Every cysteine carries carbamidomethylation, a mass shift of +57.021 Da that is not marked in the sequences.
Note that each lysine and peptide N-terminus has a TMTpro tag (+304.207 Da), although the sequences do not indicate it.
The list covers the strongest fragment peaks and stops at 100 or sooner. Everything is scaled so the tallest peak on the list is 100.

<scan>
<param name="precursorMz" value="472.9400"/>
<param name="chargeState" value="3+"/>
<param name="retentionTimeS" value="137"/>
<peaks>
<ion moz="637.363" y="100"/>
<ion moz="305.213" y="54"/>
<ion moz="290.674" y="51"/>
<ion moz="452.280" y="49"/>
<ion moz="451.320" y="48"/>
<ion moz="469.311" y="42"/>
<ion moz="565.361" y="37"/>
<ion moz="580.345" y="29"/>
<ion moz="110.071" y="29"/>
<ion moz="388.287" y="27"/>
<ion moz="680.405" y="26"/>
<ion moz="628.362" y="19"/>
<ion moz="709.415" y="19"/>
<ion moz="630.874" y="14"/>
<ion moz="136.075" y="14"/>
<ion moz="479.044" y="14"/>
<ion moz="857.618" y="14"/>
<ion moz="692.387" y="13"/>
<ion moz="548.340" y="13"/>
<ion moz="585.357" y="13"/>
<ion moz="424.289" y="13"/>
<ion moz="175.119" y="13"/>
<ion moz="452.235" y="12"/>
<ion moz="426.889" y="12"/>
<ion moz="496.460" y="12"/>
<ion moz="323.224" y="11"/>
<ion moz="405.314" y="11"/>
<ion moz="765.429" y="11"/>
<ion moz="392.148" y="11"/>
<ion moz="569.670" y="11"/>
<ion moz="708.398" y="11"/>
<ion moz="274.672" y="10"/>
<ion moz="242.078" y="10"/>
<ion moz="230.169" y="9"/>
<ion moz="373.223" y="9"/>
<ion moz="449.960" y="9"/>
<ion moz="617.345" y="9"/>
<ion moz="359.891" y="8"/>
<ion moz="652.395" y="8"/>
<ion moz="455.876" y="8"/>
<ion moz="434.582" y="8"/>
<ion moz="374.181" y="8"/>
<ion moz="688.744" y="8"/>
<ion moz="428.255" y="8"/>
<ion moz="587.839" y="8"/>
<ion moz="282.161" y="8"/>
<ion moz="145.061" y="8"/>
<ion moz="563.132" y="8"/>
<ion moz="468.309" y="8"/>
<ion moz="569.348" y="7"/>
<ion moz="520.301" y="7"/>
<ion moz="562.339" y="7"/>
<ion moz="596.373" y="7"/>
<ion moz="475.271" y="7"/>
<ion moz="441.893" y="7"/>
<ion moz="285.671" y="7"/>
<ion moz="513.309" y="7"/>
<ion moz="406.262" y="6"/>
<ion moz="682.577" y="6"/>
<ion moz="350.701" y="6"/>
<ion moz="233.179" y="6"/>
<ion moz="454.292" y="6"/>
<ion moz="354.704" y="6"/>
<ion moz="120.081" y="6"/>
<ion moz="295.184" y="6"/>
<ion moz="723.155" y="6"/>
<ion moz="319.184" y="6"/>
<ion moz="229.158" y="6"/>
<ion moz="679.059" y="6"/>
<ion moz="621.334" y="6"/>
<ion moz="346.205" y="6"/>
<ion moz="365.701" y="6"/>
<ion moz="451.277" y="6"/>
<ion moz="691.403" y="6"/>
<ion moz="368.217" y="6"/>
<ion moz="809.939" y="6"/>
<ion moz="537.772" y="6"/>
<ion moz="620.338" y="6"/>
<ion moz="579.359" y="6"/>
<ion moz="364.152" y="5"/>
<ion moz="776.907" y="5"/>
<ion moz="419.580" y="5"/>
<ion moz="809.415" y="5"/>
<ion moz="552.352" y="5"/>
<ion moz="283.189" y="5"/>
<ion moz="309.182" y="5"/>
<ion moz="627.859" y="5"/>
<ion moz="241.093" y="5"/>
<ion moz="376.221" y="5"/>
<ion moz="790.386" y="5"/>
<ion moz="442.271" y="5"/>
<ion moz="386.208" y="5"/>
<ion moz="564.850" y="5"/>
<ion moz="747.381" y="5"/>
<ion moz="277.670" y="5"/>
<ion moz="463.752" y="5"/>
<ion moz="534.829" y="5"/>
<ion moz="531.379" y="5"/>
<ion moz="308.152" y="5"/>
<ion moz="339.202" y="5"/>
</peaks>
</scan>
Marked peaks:
mz,ion
451.320,y1 +K
565.361,y2 +N
283.189,y2²⁺
652.395,y3 +S
709.415,y4 +G
452.280,b1 +F
580.345,b2 +Q
637.363,b3 +G
708.398,b4 +A
765.429,b5 +G
548.340,y2-NH3
274.672,y2-NH3²⁺
691.403,y4-H2O
692.387,y4-NH3
346.205,y4-H2O²⁺
562.339,b2-H2O
620.338,b3-NH3
424.289,a1
552.352,a2
680.405,a4
120.081,imm F
305.213,whole tag
Ranking:
1. FQGAGSNK (secure)
Theoretical neutral mass: 1415.8018 Da | Precursor error: -2.6 ppm | Cleavages seen: 7 of 7 | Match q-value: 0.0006 | Protein: Interleukin enhancer-binding factor 3 (ILF3, Q12906) | Residues: 566-573 | Taxon: Homo sapiens

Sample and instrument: The biological material was derived from Homo sapiens. The sample: run type: fraction series; material: spinal cord tissue; extract: high-pH reversed-phase peptide fraction; fraction: 06. Digestion: trypsin. MS2 spectra: HCD, acquired on Orbitrap Astral.